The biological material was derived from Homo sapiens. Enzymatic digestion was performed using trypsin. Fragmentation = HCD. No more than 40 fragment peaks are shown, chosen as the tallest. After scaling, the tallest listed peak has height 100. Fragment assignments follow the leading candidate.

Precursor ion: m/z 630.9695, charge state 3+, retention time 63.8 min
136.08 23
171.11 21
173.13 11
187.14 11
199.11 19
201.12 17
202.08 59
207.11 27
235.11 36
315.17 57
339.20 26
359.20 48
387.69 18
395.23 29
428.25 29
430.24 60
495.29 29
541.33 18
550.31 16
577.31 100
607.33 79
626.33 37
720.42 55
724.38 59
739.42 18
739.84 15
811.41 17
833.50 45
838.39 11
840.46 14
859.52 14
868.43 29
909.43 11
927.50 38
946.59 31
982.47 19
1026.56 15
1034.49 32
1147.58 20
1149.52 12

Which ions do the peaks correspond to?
{"359.20": "y3+", "430.24": "y4+", "577.31": "y5+", "724.38": "y6+", "811.41": "y7+", "868.43": "y8+", "982.47": "y9+", "199.11": "b2+", "395.23": "b4+", "838.39": "b9+", "909.43": "b10+", "207.11": "y4-NH3++", "739.84": "y15-H2O++", "1149.52": "b13-H2O+", "171.11": "a2+"}

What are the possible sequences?
TPPVPDSGSANGSFFAPSR
ID confidence: 0.99
Runners-up: none found

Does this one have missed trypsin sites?
Zero.

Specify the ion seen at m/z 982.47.
The m/z 982.47 peak is y9+, meaning the last 9 residues (NGSFFAPSR), charge 1+.

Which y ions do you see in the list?
y3, y4, y5, y6, y7, y8 and y9.